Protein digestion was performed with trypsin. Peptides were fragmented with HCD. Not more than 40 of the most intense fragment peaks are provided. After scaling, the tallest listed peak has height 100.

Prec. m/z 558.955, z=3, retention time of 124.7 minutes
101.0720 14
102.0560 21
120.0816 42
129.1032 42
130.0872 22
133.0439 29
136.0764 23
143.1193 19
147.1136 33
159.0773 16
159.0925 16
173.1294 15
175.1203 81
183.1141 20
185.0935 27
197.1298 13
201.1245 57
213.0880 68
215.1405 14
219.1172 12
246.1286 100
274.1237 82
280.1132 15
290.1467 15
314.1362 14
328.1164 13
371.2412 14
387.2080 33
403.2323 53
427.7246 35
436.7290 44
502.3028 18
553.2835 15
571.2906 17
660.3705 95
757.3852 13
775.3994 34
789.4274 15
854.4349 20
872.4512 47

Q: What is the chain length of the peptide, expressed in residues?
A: It has 15 residues.

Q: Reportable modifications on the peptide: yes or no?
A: Yes, record carbamidomethylation on C1.

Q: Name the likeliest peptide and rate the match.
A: C[Carbamidomethyl]ILTTVDPDTGVIDR (0.99)

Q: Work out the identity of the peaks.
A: 246.1286 a2+, 660.3705 y6+, 274.1237 b2+, 175.1203 y1+, 213.0880 int. DP, 201.1245 int. TV, 403.2323 y3+, 872.4512 y8+, 436.7290 y8++, 427.7246 y8-H2O++, 775.3994 y7+, 387.2080 b3+, 133.0439 a1+, 185.0935 int. DP-CO, 183.1141 int. TV-H2O, 854.4349 y8-H2O+, 502.3028 y4+, 571.2906 b5-H2O+, 159.0773 int. TG, 173.1294 int. TV-CO, 553.2835 p-NH3+++, 290.1467 y2+, 215.1405 int. LT, 314.1362 int. PDT, 757.3852 y7-H2O+, 328.1164 int. DPD, 197.1298 int. LT-H2O

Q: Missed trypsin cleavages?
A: It has none.

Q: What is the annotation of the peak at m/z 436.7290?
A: Ion y8++ is the peak at m/z 436.7290: the last 8 residues (PDTGVIDR), charge 2+.

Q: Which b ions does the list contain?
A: b2 and b3.

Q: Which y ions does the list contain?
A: y1, y2, y3, y4, y6, y7 and y8.